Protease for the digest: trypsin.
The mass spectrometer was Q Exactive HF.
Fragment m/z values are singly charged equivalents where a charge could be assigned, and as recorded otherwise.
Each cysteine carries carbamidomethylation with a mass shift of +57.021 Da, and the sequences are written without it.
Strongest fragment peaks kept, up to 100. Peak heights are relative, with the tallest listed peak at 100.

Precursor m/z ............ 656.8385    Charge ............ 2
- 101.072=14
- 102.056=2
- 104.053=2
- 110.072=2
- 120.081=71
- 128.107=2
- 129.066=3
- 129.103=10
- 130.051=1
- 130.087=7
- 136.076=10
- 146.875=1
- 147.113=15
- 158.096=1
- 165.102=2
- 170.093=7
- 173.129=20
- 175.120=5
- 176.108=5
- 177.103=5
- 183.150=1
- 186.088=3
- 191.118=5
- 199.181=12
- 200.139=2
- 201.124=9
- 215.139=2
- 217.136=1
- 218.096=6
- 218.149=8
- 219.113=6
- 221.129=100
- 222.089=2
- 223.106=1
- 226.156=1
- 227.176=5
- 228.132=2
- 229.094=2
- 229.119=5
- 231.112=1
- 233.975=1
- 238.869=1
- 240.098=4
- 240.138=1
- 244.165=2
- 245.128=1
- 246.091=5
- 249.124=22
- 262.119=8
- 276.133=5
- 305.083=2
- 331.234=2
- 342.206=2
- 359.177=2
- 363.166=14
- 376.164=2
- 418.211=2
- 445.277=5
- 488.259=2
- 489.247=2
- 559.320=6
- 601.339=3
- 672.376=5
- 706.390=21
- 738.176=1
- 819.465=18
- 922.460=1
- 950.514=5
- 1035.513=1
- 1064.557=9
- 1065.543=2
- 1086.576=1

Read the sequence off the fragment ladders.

Precursor neutral mass is 1311.662 Da (m/z 656.8385, charge state 2+).

Starting from water plus a proton (19.018), the y series reads from the C-terminus:
y1 147.113: +128.095 = K
y2 218.149: +71.036 = A
y3 331.234: +113.085 = L/I
y4 445.277: +114.043 = N
y5 559.320: +114.043 = N
y6 706.390: +147.070 = F
y7 819.465: +113.075 = L/I
y8 950.514: +131.049 = M
y9 1064.557: +114.043 = N
Beyond the last y ion, up to the whole peptide (MH+): 248.11 = a mass that would fit F + T

The b series is read from the N-terminus and starts from a proton (1.007):
b2 249.124: +248.117 = a mass that would fit F + T
b3 363.166: +114.042 = N

The steps fix <248.117>NMLFNNLAK, where a mass stands for residues that they leave open. I and L are not distinguished.

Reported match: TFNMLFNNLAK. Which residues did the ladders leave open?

248.117 Da is TF, whose residues add up to 248.116.
Whole peptide: calculated 1311.665 Da, measured 1311.662.

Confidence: secure
What each peak is:
147.113 y1
218.149 y2
331.234 y3
445.277 y4
559.320 y5
706.390 y6
819.465 y7
950.514 y8
1064.557 y9
249.124 b2
363.166 b3
129.103 y1-H2O
130.087 y1-NH3
200.139 y2-H2O
201.124 y2-NH3
231.112 b2-H2O
221.129 a2
218.096 internal NM-CO
229.094 internal NN
246.091 internal NM
262.119 internal FN
359.177 internal NML
376.164 internal FNN
489.247 internal LFNN
104.053 imm M
120.081 imm F